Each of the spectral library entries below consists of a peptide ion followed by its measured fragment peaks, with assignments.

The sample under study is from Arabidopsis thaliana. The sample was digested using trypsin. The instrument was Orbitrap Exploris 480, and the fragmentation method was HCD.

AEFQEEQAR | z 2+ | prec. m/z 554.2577
<pre>
120.08 100% "F immonium"
129.10 98%
632.30 79% "y5"
175.12 62% "y1"
173.09 56% "a2"
138.05 55%
907.43 44% "y7"
760.35 40% "y6"
147.11 35%
201.09 34% "b2"
503.26 30% "y4"
743.33 28% "y6-NH3"
240.13 24%
850.44 22%
374.21 20% "y3"
276.13 19% "FQ internal"
130.09 19%
219.08 17%
857.33 16%
158.09 16% "y1-NH3"
573.33 15%
155.08 14%
165.10 14%
127.09 13%
201.12 12%
546.27 12%
136.08 11%
545.77 10%
403.23 10%
741.32 10%
892.48 10%
172.11 9%
849.42 9%
272.14 9%
894.49 9%
202.05 8%
214.12 8%
184.11 7%
219.77 7%
</pre>
Certainty: confident, 99%

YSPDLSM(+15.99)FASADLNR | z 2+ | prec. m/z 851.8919
<pre>
129.10 100%
120.08 96% "F immonium"
213.09 93% "PD internal"
136.08 83% "Y immonium"
1127.51 75% "y10"
746.38 73% "y7"
726.85 73% "y13²⁺"
675.35 69% "y6"
175.12 67% "y1"
893.45 61% "y8"
1063.53 61%
976.48 48% "y9-CH4SO"
147.11 47%
402.24 43% "y3"
326.17 37% "PDL internal"
223.11 36% "a2"
1064.52 34%
183.15 34%
1040.49 33% "y9"
727.34 32%
300.12 31% "SPD internal"
185.09 30% "SP internal"
130.09 29%
833.40 28%
1176.59 27% "y11-CH4SO"
201.12 26% "LS internal"
413.20 26% "SPDL internal"
1240.59 24% "y11"
1355.61 23% "y12"
244.17 23%
288.20 22%
1453.67 22%
977.48 21%
251.10 21% "b2"
211.14 20%
948.47 20%
258.11 20%
226.12 20%
575.26 19%
1041.47 19%
187.14 19%
228.13 19% "LN internal"
218.15 18%
588.30 18% "y5"
1388.70 17%
157.13 17%
1449.64 16%
1033.49 16%
1420.53 16%
718.34 16% "y13-NH3²⁺"
158.09 16% "y1-NH3"
217.13 16%
855.42 15%
1045.50 15%
141.06 15%
205.10 15%
260.20 14%
445.17 14% "b4-H2O"
452.19 14%
985.48 14%
122.93 13%
392.20 13%
</pre>
Certainty: confident, 99%

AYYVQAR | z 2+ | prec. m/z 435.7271
<pre>
209.14 100%
634.35 59%
237.13 57%
136.08 34% "Y immonium"
129.10 32%
302.15 27%
120.08 19%
636.35 18% "y5"
147.11 18%
373.22 17%
234.14 16%
207.11 15% "a2"
321.12 15%
401.22 14%
175.12 13% "y1"
130.09 12%
164.12 11%
473.28 9% "y4"
538.28 8%
155.08 8%
138.07 7%
333.21 7%
374.22 6%
733.42 5%
488.25 5%
506.26 5%
616.34 5%
216.13 4%
235.14 4%
235.11 4% "b2"
183.11 4%
537.30 4%
391.20 4%
454.24 3%
159.08 3%
143.12 3%
173.13 3%
530.30 3%
186.12 3%
192.11 3%
215.14 3%
158.09 3% "y1-NH3"
187.14 3%
201.12 2%
197.13 2%
629.37 2%
250.16 2%
557.31 2%
299.14 2%
322.18 2%
226.15 2%
220.11 2%
707.36 2%
657.44 2%
371.24 2%
460.25 2%
258.14 2%
298.14 2%
218.15 2%
389.18 2%
462.26 2%
619.32 2% "y5-NH3"
145.06 2%
477.20 2%
</pre>
Certainty: fairly confident, 95%